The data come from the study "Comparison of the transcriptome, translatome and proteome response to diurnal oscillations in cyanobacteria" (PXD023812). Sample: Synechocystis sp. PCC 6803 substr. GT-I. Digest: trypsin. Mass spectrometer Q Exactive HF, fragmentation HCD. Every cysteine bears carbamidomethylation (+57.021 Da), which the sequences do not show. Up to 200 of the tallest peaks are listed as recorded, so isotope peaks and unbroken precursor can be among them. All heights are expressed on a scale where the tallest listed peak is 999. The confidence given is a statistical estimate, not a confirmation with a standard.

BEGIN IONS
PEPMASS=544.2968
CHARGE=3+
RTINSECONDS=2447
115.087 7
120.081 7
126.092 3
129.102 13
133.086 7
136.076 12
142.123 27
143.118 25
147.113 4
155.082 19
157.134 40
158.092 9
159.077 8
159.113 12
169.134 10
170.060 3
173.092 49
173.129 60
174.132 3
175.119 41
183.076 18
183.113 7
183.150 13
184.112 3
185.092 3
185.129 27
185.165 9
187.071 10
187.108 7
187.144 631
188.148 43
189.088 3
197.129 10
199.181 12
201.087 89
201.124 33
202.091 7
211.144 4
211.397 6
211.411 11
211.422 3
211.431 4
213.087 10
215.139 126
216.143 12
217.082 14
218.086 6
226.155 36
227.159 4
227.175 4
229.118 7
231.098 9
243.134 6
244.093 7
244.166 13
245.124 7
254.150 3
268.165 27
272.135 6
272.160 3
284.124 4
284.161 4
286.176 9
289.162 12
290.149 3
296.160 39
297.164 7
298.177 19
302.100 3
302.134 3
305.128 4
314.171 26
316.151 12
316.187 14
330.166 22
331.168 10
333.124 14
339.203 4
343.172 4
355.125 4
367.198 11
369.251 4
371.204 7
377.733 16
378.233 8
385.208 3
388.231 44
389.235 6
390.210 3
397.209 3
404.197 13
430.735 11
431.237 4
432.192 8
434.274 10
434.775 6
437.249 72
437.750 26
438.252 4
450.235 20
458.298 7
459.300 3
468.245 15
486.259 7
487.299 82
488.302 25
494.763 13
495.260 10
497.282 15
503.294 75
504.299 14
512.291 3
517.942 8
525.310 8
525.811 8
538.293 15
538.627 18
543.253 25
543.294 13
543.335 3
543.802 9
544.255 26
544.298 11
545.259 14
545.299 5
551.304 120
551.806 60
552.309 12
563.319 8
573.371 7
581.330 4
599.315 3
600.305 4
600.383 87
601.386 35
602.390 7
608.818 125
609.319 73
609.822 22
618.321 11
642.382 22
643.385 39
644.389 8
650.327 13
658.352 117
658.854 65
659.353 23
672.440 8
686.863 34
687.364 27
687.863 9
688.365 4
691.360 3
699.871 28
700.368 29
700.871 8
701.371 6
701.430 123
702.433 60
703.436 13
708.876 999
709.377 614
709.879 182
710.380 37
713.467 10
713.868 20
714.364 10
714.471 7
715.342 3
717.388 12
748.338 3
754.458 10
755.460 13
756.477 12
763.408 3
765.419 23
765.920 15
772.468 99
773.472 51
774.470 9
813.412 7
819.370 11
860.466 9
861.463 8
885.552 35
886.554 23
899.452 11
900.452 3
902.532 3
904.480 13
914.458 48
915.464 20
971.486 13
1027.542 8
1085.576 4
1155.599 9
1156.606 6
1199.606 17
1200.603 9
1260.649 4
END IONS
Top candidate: TITVDLDRVDLQSR - 0.99
Mods: none | Chemical formula: C68H119N21O25 | Error: -0.0 ppm | Bond coverage: 12 of 13 | From protein: Sll0064 protein (sll0064, Q55146) | Protein's organism: Synechocystis sp. | Residues whose order the peaks leave open: Q12-S13
Matched peaks:
- y(12)^2, 708.876
- a(2), 187.144
- y(12)^2 13C, 709.377
- y(12)^2 13C2, 709.879
- b(2), 215.139
- y(10)^2, 608.818
- y(9)^2, 551.304
- y(11)^2, 658.352
- y(4), 503.294
- y(10)^2 13C, 609.319
- y(7)^2, 437.249
- y(11)^2 13C, 658.854
- internal TV-CO, 173.129
- y(9)^2 13C, 551.806
- a(2) 13C, 188.148
- y(1), 175.119
- y(12)^2 13C3, 710.380
- internal TV, 201.124
- y(6)-NH3, 700.368
- y(12)-H2O^2, 699.871
- y(7)^2 13C, 437.750
- y(13)^2, 765.419
- y(11)^2 13C2, 659.353
- y(10)^2 13C2, 609.822
- b(3)-H2O, 298.177
- p-NH3^3, 538.627
- y(10)-NH3, 1199.606
- p-H2O^3, 538.293
- y(13)^2 13C, 765.920
- b(3), 316.187
- y(4) 13C, 504.299
- y(8)-NH3, 971.486
- y(8)^2, 494.763
- b(2) 13C, 216.143
- y(9)^2 13C2, 552.309
- internal TVD, 316.151
- y(6), 717.388
- p^3, 544.298
- y(5), 618.321
- y(8)^2 13C, 495.260
- b(2)-H2O, 197.129
- y(10)-NH3 13C, 1200.603
- y(1)-NH3, 158.092
- internal DL, 229.118
- y(2)-NH3, 245.124
- internal DRV, 371.204
- internal TV-H2O, 183.113
- internal DR, 272.135
- y(6)-NH3 13C, 701.371
- y(5)-H2O, 600.305
- y(7)^2 13C2, 438.252
- internal TV-CO 13C, 174.132
- y(3), 390.210
Likely also present: EALATLVVNR, 2+, precursor 543.32. Ions: b(2) 201.087, y(2) 289.162, b(3) 314.171, b(4) 385.208, y(3) 388.231, b(5) 486.259, y(4) 487.299, y(5) 600.383, y(6) 701.430, y(7) 772.468, y(8) 885.552